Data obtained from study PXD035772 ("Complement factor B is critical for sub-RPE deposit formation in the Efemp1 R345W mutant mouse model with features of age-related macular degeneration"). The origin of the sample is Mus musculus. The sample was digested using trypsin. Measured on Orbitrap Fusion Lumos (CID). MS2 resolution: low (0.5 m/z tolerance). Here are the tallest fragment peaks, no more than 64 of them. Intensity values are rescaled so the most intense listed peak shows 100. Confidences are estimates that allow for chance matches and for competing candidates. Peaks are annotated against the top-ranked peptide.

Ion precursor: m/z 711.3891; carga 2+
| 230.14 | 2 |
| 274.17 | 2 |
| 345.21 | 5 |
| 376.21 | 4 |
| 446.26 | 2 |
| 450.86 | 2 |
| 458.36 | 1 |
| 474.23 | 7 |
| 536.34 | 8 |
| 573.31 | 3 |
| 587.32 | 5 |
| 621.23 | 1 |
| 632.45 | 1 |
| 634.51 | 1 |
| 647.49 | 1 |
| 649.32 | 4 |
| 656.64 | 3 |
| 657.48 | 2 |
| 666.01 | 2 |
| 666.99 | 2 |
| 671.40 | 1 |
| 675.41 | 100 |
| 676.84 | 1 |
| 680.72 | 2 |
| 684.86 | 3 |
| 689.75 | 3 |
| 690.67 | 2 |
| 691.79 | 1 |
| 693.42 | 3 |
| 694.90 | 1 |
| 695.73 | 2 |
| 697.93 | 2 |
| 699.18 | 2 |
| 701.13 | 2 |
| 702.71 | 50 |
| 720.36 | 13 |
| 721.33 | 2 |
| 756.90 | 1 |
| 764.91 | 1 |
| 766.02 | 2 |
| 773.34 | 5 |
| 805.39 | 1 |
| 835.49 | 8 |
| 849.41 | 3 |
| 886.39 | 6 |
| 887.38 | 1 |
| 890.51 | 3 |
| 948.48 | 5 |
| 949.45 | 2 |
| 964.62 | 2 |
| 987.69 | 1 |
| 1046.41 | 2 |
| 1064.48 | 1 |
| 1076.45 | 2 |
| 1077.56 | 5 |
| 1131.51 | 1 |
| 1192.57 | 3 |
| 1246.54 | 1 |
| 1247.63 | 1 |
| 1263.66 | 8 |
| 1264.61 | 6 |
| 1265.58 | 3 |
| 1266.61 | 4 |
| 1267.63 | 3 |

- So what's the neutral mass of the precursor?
  With 1.00728 as the proton mass, (m/z − 1.00728) × 2 = 1420.764 Da.

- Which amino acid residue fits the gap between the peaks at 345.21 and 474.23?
  Gap: 129.02 | Match: glutamate (E) | Residue mass: 129.04

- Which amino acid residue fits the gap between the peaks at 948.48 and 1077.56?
  That is a gap of 129.08, so it matches glutamate (E) (residue mass 129.04).

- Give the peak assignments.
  {"702.71": "prec-H2O(2+)", "720.36": "y4", "536.34": "y2", "835.49": "y5", "474.23": "b2", "886.39": "b6", "1077.56": "y7", "948.48": "y6", "587.32": "b3", "345.21": "b1", "773.34": "b5", "649.32": "y3", "376.21": "y1", "949.45": "y6+i", "721.33": "y4+i", "887.38": "b6+i"}

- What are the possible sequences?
  #1 (tmt)-DEIDAIC(cam)K(tmt), probability 99%

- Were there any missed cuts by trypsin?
  Zero missed sites.

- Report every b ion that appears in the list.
  b1, b2, b3, b5 and b6.

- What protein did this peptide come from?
  Vesicle-fusing ATPase (Nsf, P46460), residues 328 to 335.

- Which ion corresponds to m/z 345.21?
  m/z 345.21 is assigned as b1, that is, the first residue (D), charge 1+.